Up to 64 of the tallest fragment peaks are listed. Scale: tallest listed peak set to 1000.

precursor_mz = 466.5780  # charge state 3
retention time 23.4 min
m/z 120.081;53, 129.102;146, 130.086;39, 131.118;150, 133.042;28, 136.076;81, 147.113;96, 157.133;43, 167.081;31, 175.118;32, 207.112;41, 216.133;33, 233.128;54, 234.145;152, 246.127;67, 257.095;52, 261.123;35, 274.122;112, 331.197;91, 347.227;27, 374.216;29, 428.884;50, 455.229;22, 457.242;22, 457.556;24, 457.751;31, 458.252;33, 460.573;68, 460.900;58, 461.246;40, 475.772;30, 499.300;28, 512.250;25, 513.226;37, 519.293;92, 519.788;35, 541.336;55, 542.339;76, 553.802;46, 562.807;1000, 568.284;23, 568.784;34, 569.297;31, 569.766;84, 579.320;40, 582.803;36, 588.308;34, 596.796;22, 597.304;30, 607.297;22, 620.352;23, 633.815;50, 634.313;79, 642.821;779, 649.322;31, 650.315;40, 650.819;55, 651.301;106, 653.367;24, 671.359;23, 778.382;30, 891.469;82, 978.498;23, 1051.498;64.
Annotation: y1 +K at 147.113; y2 +S at 234.145; y3 +I at 347.227; y8^2+ at 475.772; y9^2+ +S at 519.293; y10^2+ +S at 562.807; y11^2+ +C(cam) at 642.821; y11^3+ at 428.884; b2 +LC(cam) at 274.122; b9 at 1051.498; y1-H2O at 129.102; y1-NH3 at 130.086; y2-H2O at 216.133; y10-H2O^2+ at 553.802; y11-H2O^2+ at 633.815; y11-NH3^2+ at 634.313; a2 at 246.127; p-H2O^3+ at 460.573; p-NH3^3+ at 460.900; imm(C(cam)) at 133.042; imm(Y) at 136.076
Top candidate: LC(cam)SSYNRGLISK (near certain, 99%)
Mods: carbamidomethylation on C2; Formula: C59H100N18O19S; Theoretical neutral mass: 1396.7133 Da; Precursor mass error: -0.8 ppm; Explained intensity: 63%; Backbone bonds with an ion: 7 of 11

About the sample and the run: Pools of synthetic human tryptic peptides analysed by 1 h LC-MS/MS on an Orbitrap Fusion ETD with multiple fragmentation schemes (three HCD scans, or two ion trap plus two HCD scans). Conditions of this sample: run type: standard. The data were collected using HCD fragmentation. Material: synthetic peptides.